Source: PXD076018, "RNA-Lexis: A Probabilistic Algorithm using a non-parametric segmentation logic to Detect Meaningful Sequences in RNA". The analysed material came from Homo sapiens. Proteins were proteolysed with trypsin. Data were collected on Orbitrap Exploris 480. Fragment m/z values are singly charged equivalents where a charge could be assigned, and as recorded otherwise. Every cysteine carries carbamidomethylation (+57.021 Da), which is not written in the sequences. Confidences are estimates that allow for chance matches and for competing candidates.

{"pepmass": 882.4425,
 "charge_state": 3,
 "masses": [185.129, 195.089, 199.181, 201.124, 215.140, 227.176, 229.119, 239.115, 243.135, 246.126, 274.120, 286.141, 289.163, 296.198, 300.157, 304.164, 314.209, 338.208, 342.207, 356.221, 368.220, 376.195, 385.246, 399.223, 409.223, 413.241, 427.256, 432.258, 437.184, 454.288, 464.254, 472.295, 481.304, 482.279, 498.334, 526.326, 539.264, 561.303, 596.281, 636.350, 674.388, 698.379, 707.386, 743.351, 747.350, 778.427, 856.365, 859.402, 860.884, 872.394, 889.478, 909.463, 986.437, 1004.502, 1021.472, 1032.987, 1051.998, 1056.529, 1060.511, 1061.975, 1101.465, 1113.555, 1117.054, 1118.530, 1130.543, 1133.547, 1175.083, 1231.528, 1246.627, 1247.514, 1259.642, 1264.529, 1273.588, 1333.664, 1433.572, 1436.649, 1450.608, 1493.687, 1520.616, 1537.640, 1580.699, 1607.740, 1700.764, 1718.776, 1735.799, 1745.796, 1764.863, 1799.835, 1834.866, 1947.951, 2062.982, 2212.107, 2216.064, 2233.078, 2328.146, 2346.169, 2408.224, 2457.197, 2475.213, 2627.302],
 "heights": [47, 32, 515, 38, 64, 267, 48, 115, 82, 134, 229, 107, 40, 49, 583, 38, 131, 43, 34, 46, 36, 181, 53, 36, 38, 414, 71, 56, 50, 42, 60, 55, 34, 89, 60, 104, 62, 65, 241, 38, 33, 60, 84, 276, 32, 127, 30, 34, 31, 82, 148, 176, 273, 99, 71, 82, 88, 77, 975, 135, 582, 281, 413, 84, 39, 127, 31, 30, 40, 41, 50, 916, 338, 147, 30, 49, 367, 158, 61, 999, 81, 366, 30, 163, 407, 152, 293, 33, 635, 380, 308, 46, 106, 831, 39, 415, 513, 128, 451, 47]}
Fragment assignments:
199.181 LL-CO internal
201.124 SL internal
215.140 EL-CO internal
227.176 LL internal
229.119 VE internal
243.135 EL internal
286.141 LGD internal
300.157 b3
304.164 y2
338.208 ELL-H2O internal
342.207 VEL internal
356.221 ELL internal
385.246 a4
399.223 LLGD internal
413.241 b4
432.258 y3
498.334 a5
526.326 b5
561.303 y4
674.388 y5
698.379 b7
747.350 y12++
859.402 y14-H2O++
889.478 y7
1004.502 y8
1051.998 y18-NH3++
1060.511 y18++
1117.054 y19++
1133.547 y9
1246.627 y10
1333.664 y11
1493.687 y12
1607.740 y13
1718.776 y14-NH3
1735.799 y14
1834.866 y15
1947.951 y16
2062.982 y17
2216.064 y19-NH3
2233.078 y19
2328.146 y20-H2O
2346.169 y20
2457.197 y21-H2O
2475.213 y21
Leading candidate: AVELLGDIVQNCSLEDSQIEKER, probability 99%
Calculated monoisotopic mass: 2644.3014 Da; Precursor mass error: +1.6 ppm; Share of listed intensity explained: 53%; Cleavages seen: 19 of 22; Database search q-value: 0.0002; Protein match: Cytochrome b-c1 complex subunit 1, mitochondrial (UQCRC1, P31930); Protein positions: 143-165; Measured neutral mass: 2644.306 Da